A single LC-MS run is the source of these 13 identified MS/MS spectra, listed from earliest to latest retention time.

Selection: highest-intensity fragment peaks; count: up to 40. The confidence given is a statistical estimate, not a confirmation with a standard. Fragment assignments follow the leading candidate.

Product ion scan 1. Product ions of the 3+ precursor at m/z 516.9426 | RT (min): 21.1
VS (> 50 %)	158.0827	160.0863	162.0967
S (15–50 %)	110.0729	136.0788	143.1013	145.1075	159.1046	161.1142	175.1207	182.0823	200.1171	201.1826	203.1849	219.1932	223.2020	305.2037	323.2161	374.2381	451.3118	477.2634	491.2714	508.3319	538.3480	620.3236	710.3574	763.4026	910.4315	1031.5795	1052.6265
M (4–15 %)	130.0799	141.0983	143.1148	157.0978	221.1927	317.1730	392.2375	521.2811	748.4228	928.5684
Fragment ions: y1 +Y at 182.0823; b2 +[iTRAQ8plex]-GE at 491.2714; b3 +E at 620.3236; b4 +K[iTRAQ8plex] at 1052.6265
Rank 1: [iTRAQ8plex]-GEEK[iTRAQ8plex]PSMY (90%)
Mods: an iTRAQ 8-plex tag on the N-terminus and an iTRAQ 8-plex tag on K4; Formula: C54[13C]14H109N15[15N]2O21S; Matched intensity: 9%; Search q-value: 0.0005

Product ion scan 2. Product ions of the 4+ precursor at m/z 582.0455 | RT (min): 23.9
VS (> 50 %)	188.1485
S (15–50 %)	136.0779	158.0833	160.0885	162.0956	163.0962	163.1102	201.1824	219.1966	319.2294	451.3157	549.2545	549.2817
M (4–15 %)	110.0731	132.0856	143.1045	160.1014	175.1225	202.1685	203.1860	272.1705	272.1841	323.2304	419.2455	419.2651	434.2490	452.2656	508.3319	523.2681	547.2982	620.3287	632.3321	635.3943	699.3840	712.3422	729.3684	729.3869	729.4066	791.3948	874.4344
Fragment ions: y5 at 632.3321; y6 +P at 729.3869; b1 +[iTRAQ8plex]-E at 434.2490; b2 +D at 549.2817; b3 +A at 620.3287; imm(H) at 110.0731
Rank 1: [iTRAQ8plex]-EDAPIGPHLQSM[Oxidation]PSEQIR (90%)
Mods: an iTRAQ 8-plex tag on the N-terminus and oxidation on M12; Formula: C92[13C]7H161N28[15N]O33S; Matched intensity: 11%; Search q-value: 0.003

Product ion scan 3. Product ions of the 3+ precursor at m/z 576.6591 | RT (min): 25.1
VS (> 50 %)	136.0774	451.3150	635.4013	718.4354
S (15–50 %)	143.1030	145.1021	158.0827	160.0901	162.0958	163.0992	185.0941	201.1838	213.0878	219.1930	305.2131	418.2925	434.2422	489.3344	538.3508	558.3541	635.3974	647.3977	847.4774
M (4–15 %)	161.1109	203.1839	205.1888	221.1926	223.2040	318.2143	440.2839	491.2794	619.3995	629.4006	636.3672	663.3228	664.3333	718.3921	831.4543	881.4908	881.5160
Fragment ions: y1 +K[iTRAQ8plex] at 451.3150; y2 +S at 538.3508; y3 +P at 635.4013; y5 +PD at 847.4774; b1 +[iTRAQ8plex]-L at 418.2925; b2 +A at 489.3344; b4 +SA at 647.3977; b5 +A at 718.4354; b6 +Y at 881.5160; b3-H2O at 558.3541; b4-H2O at 629.4006; PD internal at 213.0878; imm(Y) at 136.0774; whole tag at 305.2131
Rank 1: [iTRAQ8plex]-LASAAYPDPSK[iTRAQ8plex] (99%)
Mods: an iTRAQ 8-plex tag on the N-terminus and an iTRAQ 8-plex tag on K11; Formula: C64[13C]14H126N18[15N]2O23; Matched intensity: 58%; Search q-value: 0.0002

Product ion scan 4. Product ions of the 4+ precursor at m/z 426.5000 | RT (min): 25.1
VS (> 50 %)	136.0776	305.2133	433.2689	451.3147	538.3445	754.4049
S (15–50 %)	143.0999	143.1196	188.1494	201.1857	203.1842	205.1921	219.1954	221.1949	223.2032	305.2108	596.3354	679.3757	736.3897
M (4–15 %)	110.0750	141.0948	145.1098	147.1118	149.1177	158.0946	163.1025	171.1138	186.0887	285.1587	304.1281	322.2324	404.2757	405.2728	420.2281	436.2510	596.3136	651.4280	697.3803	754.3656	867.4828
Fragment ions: y1 +K[iTRAQ8plex] at 451.3147; y2 +S at 538.3445; y3 +I at 651.4280; b1 +[iTRAQ8plex]-Q at 433.2689; b2 +Y at 596.3354; b3 +T at 697.3803; b4 +G at 754.4049; b5 +I at 867.4828; b3-H2O at 679.3757; b4-H2O at 736.3897; a1 at 405.2728; GI internal at 171.1138; imm(Y) at 136.0776; whole tag at 305.2108
Rank 1: [iTRAQ8plex]-QYTGINAISK[iTRAQ8plex] (99%)
Mods: an iTRAQ 8-plex tag on the N-terminus and an iTRAQ 8-plex tag on K10; Formula: C62[13C]14H127N19[15N]2O22; Matched intensity: 54%; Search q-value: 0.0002

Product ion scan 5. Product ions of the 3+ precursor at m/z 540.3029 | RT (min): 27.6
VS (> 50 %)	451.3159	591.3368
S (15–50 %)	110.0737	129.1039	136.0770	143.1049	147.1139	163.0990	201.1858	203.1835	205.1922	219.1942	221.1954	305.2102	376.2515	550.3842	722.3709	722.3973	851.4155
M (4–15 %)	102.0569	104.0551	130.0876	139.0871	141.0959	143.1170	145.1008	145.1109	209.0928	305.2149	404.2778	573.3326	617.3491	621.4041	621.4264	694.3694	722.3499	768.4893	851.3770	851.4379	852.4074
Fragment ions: y1 +K[iTRAQ8plex] at 451.3159; y2 +V at 550.3842; y3 +A at 621.4264; y4 +F at 768.4893; b1 +[iTRAQ8plex]-A at 376.2515; b3 +TN at 591.3368; b4 +M at 722.3709; b5 +E at 851.4155; b3-H2O at 573.3326; imm(M) at 104.0551; whole tag at 305.2102
Rank 1: [iTRAQ8plex]-ATNMEFAVK[iTRAQ8plex] (99%)
Mods: an iTRAQ 8-plex tag on the N-terminus and an iTRAQ 8-plex tag on K9; Formula: C58[13C]14H119N17[15N]2O20S; Matched intensity: 48%; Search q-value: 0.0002

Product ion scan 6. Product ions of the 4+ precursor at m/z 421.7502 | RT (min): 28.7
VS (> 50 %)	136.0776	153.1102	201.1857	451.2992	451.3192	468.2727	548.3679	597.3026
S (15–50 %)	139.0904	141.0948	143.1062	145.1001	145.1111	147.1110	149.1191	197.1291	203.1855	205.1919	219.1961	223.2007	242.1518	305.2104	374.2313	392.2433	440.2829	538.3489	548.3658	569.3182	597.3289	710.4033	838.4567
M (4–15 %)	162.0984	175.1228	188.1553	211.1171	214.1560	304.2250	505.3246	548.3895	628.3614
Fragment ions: y1 +K[iTRAQ8plex] at 451.3192; y2 +P at 548.3679; b1 +[iTRAQ8plex]-Y at 468.2727; b2 +E at 597.3289; b3 +L at 710.4033; b4 +Q at 838.4567; a1 at 440.2829; a2 at 569.3182; imm(Y) at 136.0776; whole tag at 305.2104
Rank 1: [iTRAQ8plex]-YELQLANPK[iTRAQ8plex] (99%)
Mods: an iTRAQ 8-plex tag on the N-terminus and an iTRAQ 8-plex tag on K9; Formula: C63[13C]14H126N18[15N]2O21; Matched intensity: 38%; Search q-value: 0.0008

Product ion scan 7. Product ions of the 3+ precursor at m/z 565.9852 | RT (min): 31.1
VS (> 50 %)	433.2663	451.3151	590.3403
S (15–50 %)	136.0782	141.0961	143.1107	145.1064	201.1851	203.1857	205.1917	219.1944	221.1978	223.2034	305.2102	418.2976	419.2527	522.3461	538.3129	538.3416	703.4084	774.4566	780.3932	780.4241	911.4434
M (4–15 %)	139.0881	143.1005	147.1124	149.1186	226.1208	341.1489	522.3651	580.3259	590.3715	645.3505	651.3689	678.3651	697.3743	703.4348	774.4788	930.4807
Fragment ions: y1 +K[iTRAQ8plex] at 451.3151; y3 +DM at 697.3743; b1 +[iTRAQ8plex]-I at 418.2976; b3 +GD at 590.3403; b4 +L at 703.4348; b5 +A at 774.4566; whole tag at 305.2102
Rank 1: [iTRAQ8plex]-IGDLAPQDMK[iTRAQ8plex] (99%)
Mods: an iTRAQ 8-plex tag on the N-terminus and an iTRAQ 8-plex tag on K10; Formula: C60[13C]14H126N18[15N]2O22S; Matched intensity: 26%; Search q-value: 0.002

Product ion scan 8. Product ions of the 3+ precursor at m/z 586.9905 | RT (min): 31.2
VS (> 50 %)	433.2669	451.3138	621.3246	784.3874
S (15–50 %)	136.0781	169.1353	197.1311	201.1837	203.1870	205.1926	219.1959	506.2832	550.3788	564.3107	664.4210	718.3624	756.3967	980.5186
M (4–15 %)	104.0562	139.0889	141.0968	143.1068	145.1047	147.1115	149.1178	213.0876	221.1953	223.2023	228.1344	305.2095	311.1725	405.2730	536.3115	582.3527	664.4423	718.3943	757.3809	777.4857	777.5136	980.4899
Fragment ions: y1 +K[iTRAQ8plex] at 451.3138; y2 +M at 582.3527; b2 +[iTRAQ8plex]-SN at 506.2832; b4 +PD at 718.3624
Rank 1: [iTRAQ8plex]-SNPDIQAFMK[iTRAQ8plex] (90%)
Mods: an iTRAQ 8-plex tag on the N-terminus and an iTRAQ 8-plex tag on K10; Formula: C64[13C]14H127N19[15N]2O22S; Matched intensity: 15%; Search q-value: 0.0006

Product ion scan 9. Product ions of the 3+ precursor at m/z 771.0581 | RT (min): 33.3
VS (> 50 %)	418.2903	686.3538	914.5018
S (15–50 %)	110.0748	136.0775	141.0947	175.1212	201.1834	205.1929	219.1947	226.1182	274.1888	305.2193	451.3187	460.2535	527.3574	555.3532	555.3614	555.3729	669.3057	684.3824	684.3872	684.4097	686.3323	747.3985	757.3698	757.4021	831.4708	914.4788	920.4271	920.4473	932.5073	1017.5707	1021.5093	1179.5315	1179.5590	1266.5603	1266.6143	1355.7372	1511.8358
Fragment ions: y1 +R at 175.1212; y2 +V at 274.1888; y4 +GE at 460.2535; y6 +PE at 686.3538; y7 +A at 757.3698; y8 +Y at 920.4473; y9 +T at 1021.5093; y11 +GT at 1179.5590; y12 +S at 1266.6143; b1 +[iTRAQ8plex]-L at 418.2903; b2 +H at 555.3532; b3 +E at 684.3872; b4 +F at 831.4708; b5 +T at 932.5073; b5-H2O at 914.5018; a2 at 527.3574; imm(Y) at 136.0775
Rank 1: [iTRAQ8plex]-LHEFTISGTTYAPEGEVR (99%)
Mods: an iTRAQ 8-plex tag on the N-terminus; Formula: C96[13C]7H159N26[15N]O33; Matched intensity: 56%; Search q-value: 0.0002

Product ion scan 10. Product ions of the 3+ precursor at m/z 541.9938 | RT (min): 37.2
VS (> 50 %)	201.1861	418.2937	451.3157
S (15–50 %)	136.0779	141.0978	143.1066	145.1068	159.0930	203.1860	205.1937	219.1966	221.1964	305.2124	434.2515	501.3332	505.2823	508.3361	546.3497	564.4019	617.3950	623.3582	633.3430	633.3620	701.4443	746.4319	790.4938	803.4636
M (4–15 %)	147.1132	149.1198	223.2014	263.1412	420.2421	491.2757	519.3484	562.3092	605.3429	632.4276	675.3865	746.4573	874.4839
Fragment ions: y1 +K[iTRAQ8plex] at 451.3157; y2 +L at 564.4019; b1 +[iTRAQ8plex]-E at 434.2515; b2 +A at 505.2823; b3 +Q at 633.3430; b5 +VA at 803.4636; b6 +A at 874.4839; a3 at 605.3429; imm(W) at 159.0930; whole tag at 305.2124
Rank 1: [iTRAQ8plex]-EAQVAAWLK[iTRAQ8plex] (99%)
Mods: an iTRAQ 8-plex tag on the N-terminus and an iTRAQ 8-plex tag on K9; Formula: C61[13C]14H122N18[15N]2O19; Matched intensity: 31%; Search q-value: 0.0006

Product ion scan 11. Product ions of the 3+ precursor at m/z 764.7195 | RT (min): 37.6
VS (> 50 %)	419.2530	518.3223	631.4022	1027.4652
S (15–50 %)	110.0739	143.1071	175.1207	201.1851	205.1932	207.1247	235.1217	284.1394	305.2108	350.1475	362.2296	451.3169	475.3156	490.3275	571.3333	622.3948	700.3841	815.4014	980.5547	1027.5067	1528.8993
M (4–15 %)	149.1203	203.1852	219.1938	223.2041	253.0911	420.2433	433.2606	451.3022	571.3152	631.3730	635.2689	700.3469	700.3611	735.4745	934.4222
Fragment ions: y1 +R at 175.1207; y4 +PWL at 571.3333; y5 +E at 700.3841; y6 +D at 815.4014; y8 +PD at 1027.4652; b1 +[iTRAQ8plex]-N at 419.2530; b2 +V at 518.3223; b3 +I at 631.4022; b5++ +PH at 433.2606; b6 +D at 980.5547; a2 at 490.3275; HD internal at 253.0911; PW internal at 284.1394; PHD internal at 350.1475; imm(H) at 110.0739; whole tag at 305.2108
Rank 1: [iTRAQ8plex]-NVIPHDIGDPDDEPWLR (99%)
Mods: an iTRAQ 8-plex tag on the N-terminus; Formula: C95[13C]7H154N27[15N]O32; Matched intensity: 62%; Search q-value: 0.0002

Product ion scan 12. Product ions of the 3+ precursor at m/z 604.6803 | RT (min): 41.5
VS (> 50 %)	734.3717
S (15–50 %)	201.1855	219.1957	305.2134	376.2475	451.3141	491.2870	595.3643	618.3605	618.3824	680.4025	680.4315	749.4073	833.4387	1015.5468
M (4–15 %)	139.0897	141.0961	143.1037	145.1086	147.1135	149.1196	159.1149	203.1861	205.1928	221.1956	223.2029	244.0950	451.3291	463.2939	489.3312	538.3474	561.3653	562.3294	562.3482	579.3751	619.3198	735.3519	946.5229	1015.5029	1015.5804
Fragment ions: y1 +K[iTRAQ8plex] at 451.3141; y2 +Q at 579.3751; b1 +[iTRAQ8plex]-W at 491.2870; b3 +QD at 734.3717; b4 +V at 833.4387; b5 +L at 946.5229; y2-H2O at 561.3653; y2-NH3 at 562.3482; b6-H2O at 1015.5468; a1 at 463.2939
Rank 1: [iTRAQ8plex]-WQDVLSVTQK[iTRAQ8plex] (99%)
Mods: an iTRAQ 8-plex tag on the N-terminus and an iTRAQ 8-plex tag on K10; Formula: C68[13C]14H134N20[15N]2O23; Matched intensity: 42%; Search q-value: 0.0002

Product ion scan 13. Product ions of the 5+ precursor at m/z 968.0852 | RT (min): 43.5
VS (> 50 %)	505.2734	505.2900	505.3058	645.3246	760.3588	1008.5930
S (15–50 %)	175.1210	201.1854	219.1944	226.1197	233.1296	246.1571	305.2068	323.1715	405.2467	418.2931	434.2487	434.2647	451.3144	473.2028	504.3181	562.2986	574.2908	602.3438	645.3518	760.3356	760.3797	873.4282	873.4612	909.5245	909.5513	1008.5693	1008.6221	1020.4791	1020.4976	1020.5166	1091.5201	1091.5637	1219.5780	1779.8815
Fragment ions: y1 +R at 175.1210; y2 +A at 246.1571; y5 +AQE at 574.2908; y6 +A at 645.3246; y6++ at 323.1715; y7 +D at 760.3588; y8 +I at 873.4282; y9 +F at 1020.5166; y10 +A at 1091.5637; b1 +[iTRAQ8plex]-E at 434.2487; b2 +A at 505.2900; b3 +P at 602.3438; b6 +PPL at 909.5245; b7 +V at 1008.5930; PQ internal at 226.1197; PPPL internal at 405.2467; PPYD internal at 473.2028; PPPLV internal at 504.3181; PPQPAA internal at 562.2986
Rank 1: [iTRAQ8plex]-EAPPPLVPPQPAASPPEEDK[iTRAQ8plex]MPPYDEQTQAFIDAAQEAR (90%)
Mods: an iTRAQ 8-plex tag on the N-terminus and an iTRAQ 8-plex tag on K20; Formula: C201[13C]14H331N53[15N]2O69S; Matched intensity: 57%; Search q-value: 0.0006

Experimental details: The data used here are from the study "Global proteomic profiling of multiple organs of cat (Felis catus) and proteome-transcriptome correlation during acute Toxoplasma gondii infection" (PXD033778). This one is from Felis catus. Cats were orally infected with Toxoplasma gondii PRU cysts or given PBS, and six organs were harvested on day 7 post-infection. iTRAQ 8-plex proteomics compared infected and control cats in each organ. Sample conditions: time: 7 days post-infection. Protein cleavage by trypsin. The experiment used TripleTOF 5600 as its mass spectrometer.